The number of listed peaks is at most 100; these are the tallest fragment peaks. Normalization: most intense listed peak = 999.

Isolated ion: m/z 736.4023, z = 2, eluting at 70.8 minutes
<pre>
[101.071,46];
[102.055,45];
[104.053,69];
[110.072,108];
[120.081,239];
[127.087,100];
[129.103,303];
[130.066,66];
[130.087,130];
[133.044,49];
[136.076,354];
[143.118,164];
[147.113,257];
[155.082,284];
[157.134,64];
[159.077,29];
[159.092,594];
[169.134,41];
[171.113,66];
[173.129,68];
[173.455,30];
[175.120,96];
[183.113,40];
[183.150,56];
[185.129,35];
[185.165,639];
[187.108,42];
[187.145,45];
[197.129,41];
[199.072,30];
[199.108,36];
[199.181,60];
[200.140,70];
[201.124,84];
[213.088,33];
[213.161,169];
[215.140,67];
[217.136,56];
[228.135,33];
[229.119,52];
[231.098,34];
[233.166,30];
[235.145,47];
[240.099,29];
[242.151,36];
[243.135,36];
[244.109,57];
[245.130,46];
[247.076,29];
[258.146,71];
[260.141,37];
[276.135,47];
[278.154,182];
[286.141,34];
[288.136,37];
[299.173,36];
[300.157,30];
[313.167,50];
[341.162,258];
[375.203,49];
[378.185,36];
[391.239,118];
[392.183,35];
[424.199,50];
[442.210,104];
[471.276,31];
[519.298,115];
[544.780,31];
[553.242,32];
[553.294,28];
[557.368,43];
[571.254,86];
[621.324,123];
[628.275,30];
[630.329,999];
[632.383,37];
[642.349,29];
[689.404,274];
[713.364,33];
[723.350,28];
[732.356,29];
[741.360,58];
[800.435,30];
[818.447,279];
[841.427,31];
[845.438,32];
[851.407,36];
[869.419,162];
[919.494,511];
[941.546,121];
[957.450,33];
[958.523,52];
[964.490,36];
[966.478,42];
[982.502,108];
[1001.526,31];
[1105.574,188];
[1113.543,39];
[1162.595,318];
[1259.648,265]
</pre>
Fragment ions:
ion	m/z
y(1) +K	147.113
y(2) +M	278.154
y(3) +L	391.239
y(4) +Q	519.298
y(5) +L	632.383
y(6) +G	689.404
y(7) +E	818.447
y(8) +T	919.494
y(9) +W	1105.574
y(9)^2	553.294
y(10) +G	1162.595
y(11) +P	1259.648
y(11)^2	630.329
b(2) +VI	213.161
y(1)-H2O	129.103
y(1)-NH3	130.087
y(2)-H2O	260.141
y(7)-H2O	800.435
y(9)-NH3^2	544.780
y(11)-H2O^2	621.324
a(2)	185.165
int PG-CO	127.087
int GL-CO	143.118
int PG	155.082
int GL	171.113
int TE-H2O	213.088
int LM-CO	217.136
int TE	231.098
int LQ	242.151
int GW	244.109
int LM	245.130
int WT	288.136
int GLQ	299.173
int EGL	300.157
int PGW	341.162
int PGWT	442.210
int PGWTE	571.254
int PGWTEG	628.275
imm Q	101.071
imm E	102.055
imm M	104.053
imm W	159.092
Proposed sequence: VIPGWTEGLQLMK [99%]
Modifications: none | Bond coverage: 11 of 12 | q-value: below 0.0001 | Precursor neutral mass: 1470.790 Da | Order taken from the database: V1-I2

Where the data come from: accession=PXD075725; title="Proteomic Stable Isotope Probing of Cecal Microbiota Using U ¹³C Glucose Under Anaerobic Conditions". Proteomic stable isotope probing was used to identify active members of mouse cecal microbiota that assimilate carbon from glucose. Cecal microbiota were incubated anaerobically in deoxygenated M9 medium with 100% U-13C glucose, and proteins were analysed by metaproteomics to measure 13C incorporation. enzyme=trypsin. Peptides were fragmented with HCD and the spectra were recorded on Orbitrap Fusion Lumos.